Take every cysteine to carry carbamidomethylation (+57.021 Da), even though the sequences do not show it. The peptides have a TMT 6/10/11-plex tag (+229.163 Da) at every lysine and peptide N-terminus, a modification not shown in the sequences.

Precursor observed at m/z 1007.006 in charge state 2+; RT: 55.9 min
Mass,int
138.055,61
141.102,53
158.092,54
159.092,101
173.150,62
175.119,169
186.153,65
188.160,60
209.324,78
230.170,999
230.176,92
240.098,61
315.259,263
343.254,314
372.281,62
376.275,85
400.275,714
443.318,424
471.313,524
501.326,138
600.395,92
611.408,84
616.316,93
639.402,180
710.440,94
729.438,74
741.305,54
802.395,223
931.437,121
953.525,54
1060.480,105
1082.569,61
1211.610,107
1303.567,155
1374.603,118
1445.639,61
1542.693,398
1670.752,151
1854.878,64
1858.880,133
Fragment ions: 175.119 y1+, 616.316 y5+, 802.395 y6+, 931.437 y7+, 1060.480 y8+, 1303.567 y11+, 1374.603 y12+, 1445.639 y13+, 1542.693 y14+, 1670.752 y16+, 343.254 b1+, 400.275 b2+, 471.313 b3+, 639.402 b5+, 710.440 b6+, 953.525 b9+, 1082.569 b10+, 1211.610 b11+, 158.092 y1-NH3+, 315.259 a1+, 372.281 a2+, 443.318 a3+, 611.408 a5+, 159.092 W immonium, 230.170 intact tag
Putative IDs:
- LGAPAAGGEEEWGQQQR	0.99
Modifications: only the fixed ones
Elemental formula: C83[13C]4H134N25[15N]O29
Calculated monoisotopic mass: 2011.9915 Da
Bonds covered: 11 of 16
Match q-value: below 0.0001
Observed mass: 2011.997 Da

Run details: The biological source of the sample is Homo sapiens. Experimental condition: run type: fraction series; material: cells; fraction: 2. Digestion of the proteins employed trypsin. Instrument used: Q Exactive HF. Fragmentation used: HCD.